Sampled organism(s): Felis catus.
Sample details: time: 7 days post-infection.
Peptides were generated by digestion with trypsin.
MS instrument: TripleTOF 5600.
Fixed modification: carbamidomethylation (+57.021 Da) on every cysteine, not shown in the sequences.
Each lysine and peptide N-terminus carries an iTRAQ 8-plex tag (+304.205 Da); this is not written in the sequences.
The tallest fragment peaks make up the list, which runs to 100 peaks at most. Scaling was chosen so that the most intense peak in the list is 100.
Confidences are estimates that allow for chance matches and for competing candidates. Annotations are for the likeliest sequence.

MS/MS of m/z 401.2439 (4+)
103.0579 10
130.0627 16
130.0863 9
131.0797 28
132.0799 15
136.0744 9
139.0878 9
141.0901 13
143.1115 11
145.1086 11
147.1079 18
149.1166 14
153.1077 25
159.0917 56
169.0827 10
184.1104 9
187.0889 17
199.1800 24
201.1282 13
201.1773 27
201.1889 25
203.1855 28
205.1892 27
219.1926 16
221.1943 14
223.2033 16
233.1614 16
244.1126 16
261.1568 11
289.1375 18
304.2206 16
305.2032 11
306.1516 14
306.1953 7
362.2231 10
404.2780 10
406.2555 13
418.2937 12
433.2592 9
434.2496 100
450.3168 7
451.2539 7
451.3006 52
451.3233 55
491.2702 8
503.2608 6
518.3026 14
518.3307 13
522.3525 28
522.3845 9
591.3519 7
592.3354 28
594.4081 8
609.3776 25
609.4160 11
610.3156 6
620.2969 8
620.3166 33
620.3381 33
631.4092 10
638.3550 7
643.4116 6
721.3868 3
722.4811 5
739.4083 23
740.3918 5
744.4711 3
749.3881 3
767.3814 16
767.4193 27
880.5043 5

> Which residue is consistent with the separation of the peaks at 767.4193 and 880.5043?
Gap: 113.0850 | Match: leucine or isoleucine (L/I) | Residue mass: 113.0841

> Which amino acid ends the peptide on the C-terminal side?
Lysine, i.e. K.

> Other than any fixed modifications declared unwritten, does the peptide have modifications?
None to report.

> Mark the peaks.
ion	m/z
immonium W	159.09
y3++	305.20
a1	406.26
b1	434.25
y1	451.32
y2	522.35
a2	592.34
y3	609.38
b2	620.34
y4	722.48
a3	739.41
b3-H2O	749.39
b3	767.42
b4	880.50

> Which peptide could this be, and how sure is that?
1. EWFLLSAK (near certain, 98%)

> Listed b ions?
b1, b2, b3 and b4.